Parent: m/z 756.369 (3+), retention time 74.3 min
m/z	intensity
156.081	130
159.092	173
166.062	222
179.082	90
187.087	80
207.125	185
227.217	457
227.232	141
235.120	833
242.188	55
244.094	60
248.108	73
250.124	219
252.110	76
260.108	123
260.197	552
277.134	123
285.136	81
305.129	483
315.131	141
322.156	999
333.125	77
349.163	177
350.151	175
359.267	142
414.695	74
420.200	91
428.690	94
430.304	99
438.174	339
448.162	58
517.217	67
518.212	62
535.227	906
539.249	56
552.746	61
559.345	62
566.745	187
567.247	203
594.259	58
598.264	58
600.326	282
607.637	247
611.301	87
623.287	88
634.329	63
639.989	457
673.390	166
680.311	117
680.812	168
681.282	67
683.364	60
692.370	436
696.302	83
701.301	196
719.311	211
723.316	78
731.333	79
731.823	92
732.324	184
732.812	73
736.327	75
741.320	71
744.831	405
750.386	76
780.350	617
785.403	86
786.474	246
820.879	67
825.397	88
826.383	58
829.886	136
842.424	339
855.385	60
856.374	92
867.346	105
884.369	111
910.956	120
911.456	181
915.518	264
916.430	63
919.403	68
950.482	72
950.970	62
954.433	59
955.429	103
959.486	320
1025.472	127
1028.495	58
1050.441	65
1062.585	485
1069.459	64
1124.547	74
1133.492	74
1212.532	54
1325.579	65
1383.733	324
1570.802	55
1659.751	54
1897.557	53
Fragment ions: y2 +LK at 260.197, y3 +V at 359.267, y4 +A at 430.304, y5 +E at 559.345, y6 +N at 673.390, y7 +I at 786.474, y8 +E at 915.518, y9 +F at 1062.585, y10++ +H at 600.326, y12 +PS at 1383.733, y12++ at 692.370, y14++ +AD at 785.403, y15++ +N at 842.424, y16++ +H at 910.956, y16+++ at 607.637, y17++ +P at 959.486, y17+++ at 639.989, b2 +WY at 350.151, b7 at 884.369, b12++ at 741.320, b15++ +INE at 919.403, y2-H2O at 242.188, y12-H2O++ at 683.364, y17-H2O++ at 950.482, y17-NH3++ at 950.970, b5-NH3 at 681.282, b7-NH3 at 867.346, b9-H2O at 1050.441, b10-H2O++ at 594.259, a2 at 322.156, a7 at 856.374, internal NEA at 315.131, internal PHN at 349.163, internal PHNA at 420.200, internal HNAD at 438.174, internal PHNAD at 535.227, internal PSHFE at 598.264, immonium W at 159.092, y16++ 13C at 911.456
Ranking: {"WYPHNADPSHFEINEAVLK": "confident, 99%"}
Modified residues: none; Chemical formula: C105H147N27O30; Intensity explained: 51%; Cleavages seen: 14 of 18; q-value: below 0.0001; Source protein: Stem-loop-binding protein 2 (slbp2, A1L2F4); Observed mass: 2266.085 Da; Stretches of unproven order: W1-Y2, A6-D7, P8-S9, L18-K19

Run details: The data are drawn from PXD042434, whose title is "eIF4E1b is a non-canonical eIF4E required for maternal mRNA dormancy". Sample organism: Danio rerio. The proteins had been digested by trypsin. Fragmentation technique: HCD.